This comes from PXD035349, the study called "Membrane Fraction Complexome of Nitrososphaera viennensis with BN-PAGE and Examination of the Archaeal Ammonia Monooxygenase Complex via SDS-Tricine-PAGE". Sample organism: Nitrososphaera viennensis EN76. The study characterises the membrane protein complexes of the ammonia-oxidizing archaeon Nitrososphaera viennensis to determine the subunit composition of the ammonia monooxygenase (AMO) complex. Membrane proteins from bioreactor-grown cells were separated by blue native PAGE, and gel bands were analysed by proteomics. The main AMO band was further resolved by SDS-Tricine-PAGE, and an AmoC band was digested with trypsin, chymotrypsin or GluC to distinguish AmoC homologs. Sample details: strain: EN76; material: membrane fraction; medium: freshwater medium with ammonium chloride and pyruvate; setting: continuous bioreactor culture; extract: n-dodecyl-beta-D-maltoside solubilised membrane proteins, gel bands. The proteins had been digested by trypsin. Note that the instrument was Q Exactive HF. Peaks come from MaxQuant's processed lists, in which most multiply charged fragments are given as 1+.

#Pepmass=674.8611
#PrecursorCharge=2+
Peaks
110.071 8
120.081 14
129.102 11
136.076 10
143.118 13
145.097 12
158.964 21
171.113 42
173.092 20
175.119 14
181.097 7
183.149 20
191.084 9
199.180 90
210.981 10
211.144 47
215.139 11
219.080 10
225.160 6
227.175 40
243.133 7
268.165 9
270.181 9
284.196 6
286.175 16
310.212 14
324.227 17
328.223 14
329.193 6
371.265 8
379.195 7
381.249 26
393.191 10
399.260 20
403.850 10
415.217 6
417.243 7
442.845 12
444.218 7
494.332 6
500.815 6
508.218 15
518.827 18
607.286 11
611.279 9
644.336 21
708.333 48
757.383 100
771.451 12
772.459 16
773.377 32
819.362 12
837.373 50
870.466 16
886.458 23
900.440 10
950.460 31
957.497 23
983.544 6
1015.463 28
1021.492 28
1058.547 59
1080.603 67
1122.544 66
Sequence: IITALETVDM(ox)AR, probability 99%
Modified residues: oxidation on M10
Monoisotopic mass: 1347.7068 Da
Explained intensity: 53%
Source protein: Putative Zinc uptake transporter, ATP-binding protein (NVIE_021020, A0A060HLK0)
Residues: 112-123
Species: Nitrososphaera viennensis
Observed mass: 1347.708 Da
Annotated peaks:
- y1, 175.12
- a2, 199.18
- b2, 227.18
- int. ITA-H2O, 268.17
- int. ITA, 286.18
- b3-H2O, 310.21
- b3, 328.22
- y3-CH4SO, 329.19
- a4, 371.27
- b4-H2O, 381.25
- y3, 393.19
- b4, 399.26
- int. TALE, 415.22
- y4-CH4SO, 444.22
- b5-H2O, 494.33
- y4, 508.22
- y5, 607.29
- y6-CH4SO, 644.34
- y6, 708.33
- y7-CH4SO, 773.38
- y7-H2O, 819.36
- y7, 837.37
- y8-CH4SO, 886.46
- y8, 950.46
- y9-CH4SO, 957.50
- y9, 1021.49
- y10-CH4SO, 1058.55
- y10, 1122.54